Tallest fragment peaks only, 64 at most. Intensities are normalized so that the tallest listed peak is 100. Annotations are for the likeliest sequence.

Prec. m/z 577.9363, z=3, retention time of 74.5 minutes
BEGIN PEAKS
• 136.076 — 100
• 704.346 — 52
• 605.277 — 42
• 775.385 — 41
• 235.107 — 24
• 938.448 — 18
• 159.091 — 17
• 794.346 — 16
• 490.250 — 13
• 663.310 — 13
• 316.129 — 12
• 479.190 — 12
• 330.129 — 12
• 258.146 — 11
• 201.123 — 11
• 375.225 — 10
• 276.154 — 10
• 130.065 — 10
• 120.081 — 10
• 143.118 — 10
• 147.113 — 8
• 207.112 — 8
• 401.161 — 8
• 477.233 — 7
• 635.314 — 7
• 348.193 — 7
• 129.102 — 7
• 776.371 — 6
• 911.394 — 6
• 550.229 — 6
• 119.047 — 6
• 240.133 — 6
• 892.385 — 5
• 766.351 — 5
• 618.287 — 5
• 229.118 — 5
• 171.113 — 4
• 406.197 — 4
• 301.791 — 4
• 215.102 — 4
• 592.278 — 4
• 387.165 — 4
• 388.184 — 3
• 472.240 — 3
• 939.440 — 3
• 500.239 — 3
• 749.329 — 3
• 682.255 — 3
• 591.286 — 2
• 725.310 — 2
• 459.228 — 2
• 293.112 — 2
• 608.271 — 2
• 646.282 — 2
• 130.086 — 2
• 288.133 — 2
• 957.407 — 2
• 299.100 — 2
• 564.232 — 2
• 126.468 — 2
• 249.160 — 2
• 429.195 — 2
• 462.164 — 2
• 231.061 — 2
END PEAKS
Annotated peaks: 147.113 is y1 +K | 276.154 is y2 +E | 375.225 is y3 +V | 490.250 is y4 +D | 605.277 is y5 +D | 704.346 is y6 +V | 775.385 is y7 +A | 938.448 is y8 +Y | 316.129 is b2 +WE | 479.190 is b3 +Y | 592.278 is b4 +L | 663.310 is b5 +A | 794.346 is b6 +M | 957.407 is b7 +Y | 129.102 is y1-H2O | 130.086 is y1-NH3 | 258.146 is y2-H2O | 472.240 is y4-H2O | 288.133 is a2 | 635.314 is a5 | 143.118 is int(AV-CO) | 171.113 is int(AV) | 201.123 is int(VE-CO) | 207.112 is int(YA-CO) | 215.102 is int(VD) | 229.118 is int(VE) | 231.061 is int(DD) | 235.107 is int(YA) | 293.112 is int(EY) | 330.129 is int(VDD) | 348.193 is int(YLA) | 388.184 is int(EYL-H2O) | 406.197 is int(EYL) | 429.195 is int(VDDV) | 477.233 is int(EYLA) | 136.076 is imm Y | 159.091 is imm W
Hits: {"WEYLAMYAVDDVEK": 0.99}
Mods: none | Formula: C80H114N16O25S | Precursor mass error: +0.5 ppm | Matched intensity: 82% | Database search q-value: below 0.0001 | From protein: Uncharacterized protein (SMACR_08759, A0A8S8ZF92) | Protein positions: 91-104 | Taxon: Sordaria macrospora | Neutral mass: 1730.787 Da

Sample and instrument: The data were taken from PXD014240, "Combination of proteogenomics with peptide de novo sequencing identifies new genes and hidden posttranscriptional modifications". Taxonomy: Sordaria macrospora. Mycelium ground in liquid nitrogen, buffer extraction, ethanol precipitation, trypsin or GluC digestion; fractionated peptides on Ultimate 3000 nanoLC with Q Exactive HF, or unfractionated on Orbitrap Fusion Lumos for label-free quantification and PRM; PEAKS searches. Conditions of this sample: strain: R19027 (wild type); genotype: wild type; genome: PRJNA391581; material: mycelium; time: 7 days; medium: BMM liquid medium; method: trypsin digestion, pH 8. Digest: trypsin.